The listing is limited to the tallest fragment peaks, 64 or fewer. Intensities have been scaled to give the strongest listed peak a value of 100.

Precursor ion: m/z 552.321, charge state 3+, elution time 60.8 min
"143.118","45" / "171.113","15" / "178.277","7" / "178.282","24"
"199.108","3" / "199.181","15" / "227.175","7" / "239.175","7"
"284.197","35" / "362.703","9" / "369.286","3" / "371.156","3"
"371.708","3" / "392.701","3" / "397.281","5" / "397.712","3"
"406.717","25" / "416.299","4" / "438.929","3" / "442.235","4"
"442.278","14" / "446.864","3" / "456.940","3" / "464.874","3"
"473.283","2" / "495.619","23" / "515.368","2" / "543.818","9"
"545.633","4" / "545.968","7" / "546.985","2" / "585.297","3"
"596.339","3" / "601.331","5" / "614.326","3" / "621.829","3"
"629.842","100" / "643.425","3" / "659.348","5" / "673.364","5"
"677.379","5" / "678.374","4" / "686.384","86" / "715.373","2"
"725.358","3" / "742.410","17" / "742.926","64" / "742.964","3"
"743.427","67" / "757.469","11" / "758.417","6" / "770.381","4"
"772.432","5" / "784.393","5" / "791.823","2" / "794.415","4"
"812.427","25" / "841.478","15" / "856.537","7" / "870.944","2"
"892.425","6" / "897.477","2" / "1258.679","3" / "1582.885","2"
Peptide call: GIILGDTEVNQVLRK
Confidence in the match: very strong
PTMs: none
Molecular formula: C72H127N21O23
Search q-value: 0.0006
Source protein: Uncharacterized protein YwfO (ywfO, P39651)
Location: 126-140
Residues whose order the peaks leave open: G1-I2, T7-E8, L13-K15
Labelled peaks:
143.118 a2+
171.113 b2+
199.181 int II-CO
227.175 int II
284.197 b3+
369.286 a4+
397.281 b4+
416.299 y3+
495.619 y13+++
515.368 y4+
543.818 y9++
601.331 y10++
629.842 y11++
643.425 y5+
677.379 y12-H2O++
686.384 y12++
742.926 y13++
743.427 y13++ 13C
757.469 y6+
856.537 y7+
1258.679 y11+

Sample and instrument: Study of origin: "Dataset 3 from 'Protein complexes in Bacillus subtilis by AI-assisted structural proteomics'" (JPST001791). The sample material stems from Bacillus subtilis subsp. subtilis str. 168. Conditions of this sample: strain: 168; material: cells, soluble proteome; treatment: in-cell crosslinking with DSSO; extract: crosslinked peptides enriched by cation exchange and size exclusion chromatography. The protein sample was treated with trypsin for digestion. The measurements were made on Orbitrap Fusion Lumos.